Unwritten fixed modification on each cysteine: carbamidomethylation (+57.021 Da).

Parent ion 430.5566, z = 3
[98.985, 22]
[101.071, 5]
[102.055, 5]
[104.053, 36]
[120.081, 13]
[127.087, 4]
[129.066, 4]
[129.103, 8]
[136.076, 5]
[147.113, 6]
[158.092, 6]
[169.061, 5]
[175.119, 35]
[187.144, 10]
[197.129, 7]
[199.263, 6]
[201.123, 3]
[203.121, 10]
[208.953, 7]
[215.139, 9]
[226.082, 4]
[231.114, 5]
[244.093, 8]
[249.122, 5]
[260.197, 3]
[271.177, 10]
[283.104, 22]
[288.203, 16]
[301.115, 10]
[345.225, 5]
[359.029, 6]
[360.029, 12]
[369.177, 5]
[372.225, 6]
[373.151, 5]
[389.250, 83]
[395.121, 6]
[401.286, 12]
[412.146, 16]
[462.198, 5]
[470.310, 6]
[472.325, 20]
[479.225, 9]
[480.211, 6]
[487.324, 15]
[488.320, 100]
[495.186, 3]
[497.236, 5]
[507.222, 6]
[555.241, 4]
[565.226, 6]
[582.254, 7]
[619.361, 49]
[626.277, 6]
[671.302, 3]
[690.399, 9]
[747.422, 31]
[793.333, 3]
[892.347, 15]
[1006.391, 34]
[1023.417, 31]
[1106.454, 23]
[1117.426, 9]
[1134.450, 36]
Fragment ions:
175.119: y1+ +R
288.203: y2+ +L
389.250: y3+ +T
488.320: y4+ +V
619.361: y5+ +M
690.399: y6+ +A
747.422: y7+ +G
301.115: b3+ +EGN
671.302: b7+
158.092: y1-NH3+
271.177: y2-NH3+
372.225: y3-NH3+
470.310: y4-H2O+
169.061: b2-H2O+
283.104: b3-H2O+
412.146: b4-H2O+
582.254: b6-H2O+
102.055: a1+
101.071: internal-GA-CO
129.066: internal-GA
187.144: internal-TL-CO
197.129: internal-TL-H2O
201.123: internal-VT
203.121: internal-MV-CO
215.139: internal-TL
226.082: internal-NE-H2O
231.114: internal-MV
244.093: internal-NE
104.053: immonium M
Sequence: EGNEIGAMVTLR
Probability: 0.99
Other candidates: none
Mods: none; Theoretical neutral mass: 1288.6445 Da; Precursor error: +2.7 ppm; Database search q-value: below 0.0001; Order taken from the database: E1-N3, E4-I5

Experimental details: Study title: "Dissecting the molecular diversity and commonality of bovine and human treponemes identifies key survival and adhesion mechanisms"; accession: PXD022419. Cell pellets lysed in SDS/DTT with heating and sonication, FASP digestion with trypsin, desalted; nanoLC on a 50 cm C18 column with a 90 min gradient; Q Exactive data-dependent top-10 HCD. Conditions of this sample: organism: Treponema phagedenis; material: cell pellet. The sample was digested using trypsin. Source instrument: Q Exactive.